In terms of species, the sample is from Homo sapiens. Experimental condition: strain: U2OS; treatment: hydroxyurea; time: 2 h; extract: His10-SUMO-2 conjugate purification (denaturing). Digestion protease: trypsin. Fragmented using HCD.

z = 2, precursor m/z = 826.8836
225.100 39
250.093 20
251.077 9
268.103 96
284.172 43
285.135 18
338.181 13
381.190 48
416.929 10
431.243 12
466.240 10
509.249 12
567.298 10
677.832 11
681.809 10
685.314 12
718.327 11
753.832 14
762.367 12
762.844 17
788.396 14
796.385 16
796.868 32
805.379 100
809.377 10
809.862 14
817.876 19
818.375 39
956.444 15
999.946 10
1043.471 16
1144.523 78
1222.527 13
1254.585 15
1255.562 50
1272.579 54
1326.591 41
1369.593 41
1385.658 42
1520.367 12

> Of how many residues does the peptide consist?
Length: 13 residues.

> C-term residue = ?
Lysine (K)

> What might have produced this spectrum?
(carb)-SHIQTSHC(cam)EVFHK
Posterior probability: 99%

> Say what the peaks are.
284.172 = y2 +HK; 431.243 = y3 +F; 956.444 = y7; 1043.471 = y8 +S; 1144.523 = y9 +T; 1272.579 = y10 +Q; 1385.658 = y11 +I; 268.103 = b2 +(carb)-SH; 381.190 = b3 +I; 509.249 = b4 +Q; 1222.527 = b10; 1369.593 = b11 +F; 753.832 = b12++ +H; 1254.585 = y10-H2O; 1255.562 = y10-NH3; 250.093 = b2-H2O; 817.876 = parent-H2O++; 818.375 = parent-NH3++; 225.100 = int. SH; 285.135 = int. FH